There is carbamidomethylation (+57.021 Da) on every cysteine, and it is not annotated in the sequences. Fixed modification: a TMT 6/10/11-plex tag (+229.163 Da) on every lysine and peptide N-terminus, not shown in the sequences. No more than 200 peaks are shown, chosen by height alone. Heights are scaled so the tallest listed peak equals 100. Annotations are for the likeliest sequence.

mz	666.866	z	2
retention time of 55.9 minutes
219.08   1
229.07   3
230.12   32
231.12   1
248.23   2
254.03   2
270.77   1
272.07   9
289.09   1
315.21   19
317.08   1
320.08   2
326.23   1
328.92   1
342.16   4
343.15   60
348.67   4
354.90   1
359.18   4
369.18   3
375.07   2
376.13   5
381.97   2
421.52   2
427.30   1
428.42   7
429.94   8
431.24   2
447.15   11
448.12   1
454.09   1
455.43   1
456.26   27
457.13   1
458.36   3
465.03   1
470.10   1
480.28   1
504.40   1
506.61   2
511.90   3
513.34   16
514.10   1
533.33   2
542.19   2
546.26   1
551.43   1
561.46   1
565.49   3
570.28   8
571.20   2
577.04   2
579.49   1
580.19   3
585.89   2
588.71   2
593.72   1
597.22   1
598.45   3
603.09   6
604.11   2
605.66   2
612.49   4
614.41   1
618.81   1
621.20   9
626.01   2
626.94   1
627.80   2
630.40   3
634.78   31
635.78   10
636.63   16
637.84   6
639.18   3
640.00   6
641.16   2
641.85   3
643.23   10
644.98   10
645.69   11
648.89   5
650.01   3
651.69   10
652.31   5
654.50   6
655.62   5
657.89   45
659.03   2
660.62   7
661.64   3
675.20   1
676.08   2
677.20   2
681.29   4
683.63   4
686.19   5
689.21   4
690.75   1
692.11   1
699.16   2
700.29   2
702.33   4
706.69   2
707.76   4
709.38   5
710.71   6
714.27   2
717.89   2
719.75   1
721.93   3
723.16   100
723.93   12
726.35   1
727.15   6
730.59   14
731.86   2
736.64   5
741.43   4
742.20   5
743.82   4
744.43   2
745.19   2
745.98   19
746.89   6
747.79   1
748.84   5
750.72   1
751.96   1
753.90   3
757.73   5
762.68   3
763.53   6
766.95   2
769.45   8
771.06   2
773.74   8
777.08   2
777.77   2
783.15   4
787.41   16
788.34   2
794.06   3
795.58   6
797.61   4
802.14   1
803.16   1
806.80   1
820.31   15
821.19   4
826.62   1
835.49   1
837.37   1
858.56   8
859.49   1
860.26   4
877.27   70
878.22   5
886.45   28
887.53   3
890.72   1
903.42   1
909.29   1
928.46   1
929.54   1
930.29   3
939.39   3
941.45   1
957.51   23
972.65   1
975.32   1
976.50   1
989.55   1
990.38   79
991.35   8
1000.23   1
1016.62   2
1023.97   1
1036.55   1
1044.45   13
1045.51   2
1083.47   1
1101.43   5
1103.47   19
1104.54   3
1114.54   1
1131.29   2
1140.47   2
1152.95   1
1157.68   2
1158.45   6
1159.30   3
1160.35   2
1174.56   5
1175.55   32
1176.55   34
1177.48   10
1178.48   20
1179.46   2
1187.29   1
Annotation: 376.13 y4, 447.15 y5 +A, 820.31 y9, 877.27 y10 +G, 990.38 y11 +L, 343.15 b1 +L, 456.26 b2 +L, 513.34 b3 +G, 570.28 b4 +G, 787.41 b6 +CG, 886.45 b7 +V, 957.51 b8 +A, 1044.45 b9 +S, 1101.43 b10 +G, 272.07 y3-NH3, 860.26 y10-NH3, 769.45 b6-H2O, 939.39 b8-H2O, 315.21 a1, 702.33 a5, 657.89 p-H2O++, 448.12 y5 iso1, 457.13 b2 iso1, 571.20 b4 iso1, 788.34 b6 iso1, 821.19 y9 iso1, 878.22 y10 iso1, 887.53 b7 iso1, 991.35 y11 iso1, 1045.51 b9 iso1
Rank 1: LLGGCGVASGGR
Confidence: near certain, 99%
Elemental formula: C52[13C]4H98N17[15N]O17S
Theoretical neutral mass: 1331.7183 Da
Intensity explained: 39%
Bond coverage: 9 of 11
Source protein: Tensin-2 (TNS2, Q63HR2)
Position in protein: 544-555
Species: Homo sapiens

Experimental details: In terms of species, the sample is from Homo sapiens. Peptides were generated by digestion with trypsin. Setup: Orbitrap Fusion, CID. Fragment m/z values are accurate only to about 0.5.